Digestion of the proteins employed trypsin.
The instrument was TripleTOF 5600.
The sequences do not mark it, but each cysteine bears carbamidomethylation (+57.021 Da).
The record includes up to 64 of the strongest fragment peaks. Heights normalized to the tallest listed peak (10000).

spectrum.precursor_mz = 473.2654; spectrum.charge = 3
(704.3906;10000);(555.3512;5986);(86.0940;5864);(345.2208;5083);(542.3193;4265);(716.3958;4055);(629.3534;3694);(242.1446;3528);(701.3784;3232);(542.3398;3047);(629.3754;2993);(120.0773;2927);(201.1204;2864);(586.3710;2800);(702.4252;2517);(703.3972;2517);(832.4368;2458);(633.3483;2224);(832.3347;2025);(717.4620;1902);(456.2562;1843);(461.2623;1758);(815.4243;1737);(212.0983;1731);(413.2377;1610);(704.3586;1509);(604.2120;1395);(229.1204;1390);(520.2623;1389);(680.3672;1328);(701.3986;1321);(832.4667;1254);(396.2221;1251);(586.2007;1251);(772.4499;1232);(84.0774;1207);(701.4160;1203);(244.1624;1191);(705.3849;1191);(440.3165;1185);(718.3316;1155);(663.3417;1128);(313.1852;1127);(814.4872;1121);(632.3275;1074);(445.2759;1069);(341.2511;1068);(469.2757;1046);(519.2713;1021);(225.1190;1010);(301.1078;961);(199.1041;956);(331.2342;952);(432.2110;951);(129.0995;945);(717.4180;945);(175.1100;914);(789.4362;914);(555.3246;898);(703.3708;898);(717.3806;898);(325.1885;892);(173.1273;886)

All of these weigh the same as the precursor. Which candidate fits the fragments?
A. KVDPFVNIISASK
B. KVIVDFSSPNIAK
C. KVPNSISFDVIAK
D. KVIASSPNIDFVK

Option B. Matched b and y ion counts: 0 for A, 10 for B, 1 for C and 2 for D.

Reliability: 0.90
Identified fragments: 331.23 (y3), 445.28 (y4), 542.34 (y5), 629.35 (y6), 716.40 (y7), 341.25 (b3), 440.32 (b4), 555.35 (b5), 702.43 (b6), 789.44 (b7), 201.12 (y2-17), 325.19 (int(PNI)), 396.22 (int(PNIA)), 86.09 (imm. L/I)